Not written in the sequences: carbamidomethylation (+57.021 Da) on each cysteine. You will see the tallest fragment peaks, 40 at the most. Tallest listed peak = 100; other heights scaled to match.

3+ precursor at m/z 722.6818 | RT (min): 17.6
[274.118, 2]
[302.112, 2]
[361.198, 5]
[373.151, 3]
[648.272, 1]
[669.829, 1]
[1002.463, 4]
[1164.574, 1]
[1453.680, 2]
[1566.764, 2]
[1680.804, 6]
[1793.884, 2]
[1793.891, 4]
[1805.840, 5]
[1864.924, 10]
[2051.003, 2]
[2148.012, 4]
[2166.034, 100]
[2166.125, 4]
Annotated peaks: 361.198 (y2 +WR) | 648.272 (y5 +DGD) | 1002.463 (y9) | 669.829 (y12++ +HAK) | 1453.680 (y13 +D) | 1566.764 (y14 +I) | 1680.804 (y15 +N) | 1793.891 (y16 +L) | 1864.924 (y17 +A) | 2051.003 (y18 +W) | 302.112 (b2 +DW) | 373.151 (b3 +A) | 1164.574 (b10) | 1805.840 (b17) | 274.118 (a2) | 2166.034 (precursor)
Suggested sequence: DWALNIDHAKPGTVDGDWR (prob. 0.99)
PTMs: none
Error: -2.5 ppm
Cleavages seen: 10 of 18
Species: Akkermansia muciniphila
Residues whose order the peaks leave open: H8-K10, P11-V14, D15-D17, W18-R19

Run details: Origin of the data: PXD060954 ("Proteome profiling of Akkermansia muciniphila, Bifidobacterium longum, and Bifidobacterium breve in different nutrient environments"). Organism(s): Akkermansia muciniphila ATCC BAA-835. Sample details: strain: ATCC BAA-835; treatment: monoculture; medium: BHI base medium; material: cell pellet; time: 24 h. Enzyme: trypsin. What were the spectra measured on? timsTOF Pro.